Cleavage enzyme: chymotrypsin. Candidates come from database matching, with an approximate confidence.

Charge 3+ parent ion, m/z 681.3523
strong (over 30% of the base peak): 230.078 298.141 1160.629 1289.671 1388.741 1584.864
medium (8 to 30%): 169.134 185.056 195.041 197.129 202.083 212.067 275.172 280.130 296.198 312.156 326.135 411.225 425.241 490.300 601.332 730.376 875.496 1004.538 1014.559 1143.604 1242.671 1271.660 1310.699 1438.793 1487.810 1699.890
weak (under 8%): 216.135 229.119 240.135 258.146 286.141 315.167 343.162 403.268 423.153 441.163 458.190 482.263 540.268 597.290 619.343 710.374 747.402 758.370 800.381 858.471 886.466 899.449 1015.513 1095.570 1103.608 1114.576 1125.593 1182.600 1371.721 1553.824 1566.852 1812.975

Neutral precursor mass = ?
Computed: 2041.035 Da. Method: (m/z − 1.00728) × 3.

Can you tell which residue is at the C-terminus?
Glutamine (Q)

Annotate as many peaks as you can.
int(PV-CO) (169.134) | int(PV) (197.129) | a(2) (202.083) | b(2)-H2O (212.067) | int(SK) (216.135) | int(ID) (229.119) | b(2) (230.078) | y(2)-NH3 (258.146) | y(2) (275.172) | int(VEG) (286.141) | int(PVV) (296.198) | int(DPV) (312.156) | a(3) (315.167) | b(3)-NH3 (326.135) | b(3) (343.162) | y(3) (403.268) | int(DPVV) (411.225) | int(IDPV) (425.241) | b(4)-NH3 (441.163) | b(4) (458.190) | int(PVVEG) (482.263) | y(4) (490.300) | y(5)-H2O (601.332) | y(5) (619.343) | y(6)-NH3 (730.376) | y(6) (747.402) | y(7)-NH3 (858.471) | y(7) (875.496) | y(8) (1004.538) | y(9) (1103.608) | y(10)-NH3 (1143.604) | y(10) (1160.629) | y(11)-H2O (1271.660) | y(11) (1289.671) | y(12)-NH3 (1371.721) | y(12) (1388.741) | y(13) (1487.810) | y(14)-H2O (1566.852) | y(14) (1584.864) | y(15) (1699.890) | y(16) (1812.975)

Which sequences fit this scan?
DNIDPVVEGVEKQESKKQ, 99%

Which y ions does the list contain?
y2, y3, y4, y5, y6, y7, y8, y9, y10, y11, y12, y13, y14, y15 and y16.

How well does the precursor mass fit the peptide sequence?
Theory gives m/z 681.3515; the error is then +1.1 ppm.